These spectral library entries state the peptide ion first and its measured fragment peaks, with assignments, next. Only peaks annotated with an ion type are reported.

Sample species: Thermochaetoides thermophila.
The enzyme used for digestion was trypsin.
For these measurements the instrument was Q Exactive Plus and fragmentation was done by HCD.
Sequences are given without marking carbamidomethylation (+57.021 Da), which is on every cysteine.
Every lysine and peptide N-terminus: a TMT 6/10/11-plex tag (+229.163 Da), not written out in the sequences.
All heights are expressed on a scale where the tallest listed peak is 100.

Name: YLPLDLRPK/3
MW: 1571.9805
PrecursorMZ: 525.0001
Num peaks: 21
230.170 8 tag ion
237.167 2 y2^2
270.192 2 internal-LR
306.704 1 y3-17^2
315.218 1 y3^2
326.170 2 internal-PLD
365.238 2 a1
371.759 100 y4^2
376.274 4 y1
393.232 11 b1
473.327 22 y2
478.322 2 a2
506.316 20 b2
534.341 5 y7^2
550.836 2 b7^2
590.883 3 y8^2
612.402 2 y3-17
716.453 3 b4
742.513 1 y4
831.480 43 b5
1067.676 2 y7
ID confidence: confident

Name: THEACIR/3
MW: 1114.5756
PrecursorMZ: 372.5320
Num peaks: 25
102.055 26 imm E
110.071 77 imm H
112.086 8 imm R-17
133.042 14 imm C(cam)
158.092 20 y1-17
175.118 50 y1
230.169 100 tag ion
234.641 17 b2^2
271.175 10 y2-17
288.202 16 y2
299.162 12 b3^2
303.222 17 a1
331.217 49 b1
343.105 7 internal-EAC-18
361.117 6 internal-EAC
366.529 5 parent-18^3
431.205 11 y3-17
440.282 16 a2
448.232 31 y3
450.264 10 b2-18
468.275 43 b2
502.241 6 y4-17
519.269 54 y4
630.303 11 y5-18
648.312 31 y5
ID confidence: confident

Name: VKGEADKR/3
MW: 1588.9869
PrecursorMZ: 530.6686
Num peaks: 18
112.086 3 imm R-17
158.092 2 y1-17
175.118 32 y1
230.169 29 tag ion
266.691 93 y2^2
324.204 2 y3^2
329.238 3 b1
359.723 11 y4^2
436.781 3 b4^2
524.665 13 parent-18^3
524.994 51 parent-17^3
532.375 27 y2
631.383 5 y7^2
718.443 100 y4
844.565 3 a4
872.558 10 b4
904.503 16 y6
1058.622 52 b6
ID confidence: confident

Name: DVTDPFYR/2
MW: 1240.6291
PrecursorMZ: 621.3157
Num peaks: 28
112.086 1 imm R-17
120.080 2 imm F
136.075 5 imm Y
158.092 3 y1-17
175.118 17 y1
217.133 2 internal-PF-28
230.169 25 tag ion
245.127 3 internal-PF
321.155 5 y2-17
338.181 1 y2
340.162 2 y5-18^2
345.196 8 b1
408.191 2 internal-PFY
416.270 2 a2
444.265 5 b2
468.223 1 y3-17
545.313 4 b3
564.292 1 y4-18
565.275 7 y4-17
582.302 100 y4
642.328 2 b4-18
660.339 89 b4
757.391 3 b5
876.463 3 a6
897.444 4 y7
904.459 7 b6
1039.524 1 a7
1067.521 2 b7
ID confidence: fairly confident

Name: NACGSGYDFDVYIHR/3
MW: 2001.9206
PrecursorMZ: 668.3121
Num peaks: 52
110.071 10 imm H
120.080 39 imm F
133.043 5 imm C(cam)
136.075 92 imm Y
158.092 4 y1-17
175.118 32 y1
193.097 14 internal-GY-28
221.091 8 internal-GY
230.170 28 tag ion
235.107 14 internal-DF-28
263.102 12 internal-DF
279.097 11 internal-YD
294.166 3 y2-18
294.665 3 y4^2
295.150 10 y2-17
312.177 25 y2
336.118 9 internal-GYD
344.213 12 b1
362.170 3 internal-FDV
378.128 10 internal-DFD
387.255 6 a2
415.249 23 b2
423.150 3 internal-SGYD
425.261 26 y3
547.285 8 a3
571.297 5 y4-17
575.279 35 b3
588.324 74 y4
632.301 34 b4
670.364 3 y5-17
687.392 60 y5
691.338 14 a5
701.320 5 b5-18
719.333 45 b5
748.357 7 a6
758.342 10 b6-18
776.354 100 b6
785.391 5 y6-17
802.419 70 y6
911.424 9 a7
932.468 3 y7-17
939.418 16 b7
949.487 46 y7
1036.433 3 b8-18
1037.423 3 b8-17
1047.490 5 y8-17
1054.444 51 b8
1064.514 46 y8
1227.573 6 y9
1284.597 5 y10
1316.536 19 b10
1415.608 3 b11
ID confidence: confident